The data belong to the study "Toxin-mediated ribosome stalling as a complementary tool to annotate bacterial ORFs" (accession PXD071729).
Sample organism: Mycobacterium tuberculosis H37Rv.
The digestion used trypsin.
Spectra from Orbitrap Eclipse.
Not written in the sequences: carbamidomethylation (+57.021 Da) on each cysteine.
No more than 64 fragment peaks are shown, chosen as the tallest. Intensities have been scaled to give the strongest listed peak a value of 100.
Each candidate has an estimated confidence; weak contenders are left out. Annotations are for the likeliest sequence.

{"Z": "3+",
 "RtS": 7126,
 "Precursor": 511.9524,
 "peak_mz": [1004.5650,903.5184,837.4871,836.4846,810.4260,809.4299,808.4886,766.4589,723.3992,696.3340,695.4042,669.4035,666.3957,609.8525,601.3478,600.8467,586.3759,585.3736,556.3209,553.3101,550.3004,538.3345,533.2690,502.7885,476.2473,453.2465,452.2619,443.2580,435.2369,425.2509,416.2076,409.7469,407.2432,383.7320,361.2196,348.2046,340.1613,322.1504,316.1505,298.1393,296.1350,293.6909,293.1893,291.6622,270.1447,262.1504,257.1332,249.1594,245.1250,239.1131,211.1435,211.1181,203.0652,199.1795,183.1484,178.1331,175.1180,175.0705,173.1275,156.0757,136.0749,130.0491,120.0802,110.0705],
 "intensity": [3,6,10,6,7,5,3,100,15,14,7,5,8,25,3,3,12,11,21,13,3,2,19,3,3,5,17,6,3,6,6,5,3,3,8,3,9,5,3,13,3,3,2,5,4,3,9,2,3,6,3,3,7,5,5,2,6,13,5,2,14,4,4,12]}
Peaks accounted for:
- 175.1180: y1 +R
- 556.3209: y5
- 669.4035: y6 +L
- 766.4589: y7 +P
- 383.7320: y7 2+
- 903.5184: y8 +H
- 452.2619: y8 2+
- 1004.5650: y9 +T
- 502.7885: y9 2+
- 553.3101: y10 2+ +T
- 609.8525: y11 2+ +L
- 666.3957: y12 2+ +L
- 203.0652: b2 +DS
- 316.1505: b3 +L
- 600.8467: y11-H2O 2+
- 298.1393: b3-H2O
- 175.0705: a2
- 183.1484: internal-PL-CO
- 211.1181: internal-TH-CO
- 211.1435: internal-PL
- 239.1131: internal-TH
- 322.1504: internal-TTH-H2O
- 340.1613: internal-TTH
- 348.2046: internal-HPL
- 453.2465: internal-LTTH
- 110.0705: H immonium
- 601.3478: y11-H2O 2+ iso1
Leading candidate: DSLLTTHPLPNIGR, probability 99%
Modified residues: none
Elemental formula: C67H112N20O21
Theoretical neutral mass: 1532.8311 Da
Precursor error: +2.8 ppm
Share of listed intensity explained: 58%
Backbone bonds with an ion: 9 of 13
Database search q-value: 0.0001
Protein match: Probable conserved lipoprotein LpqD (lpqD, O50416)
Organism: Mycobacterium tuberculosis
Observed mass: 1532.835 Da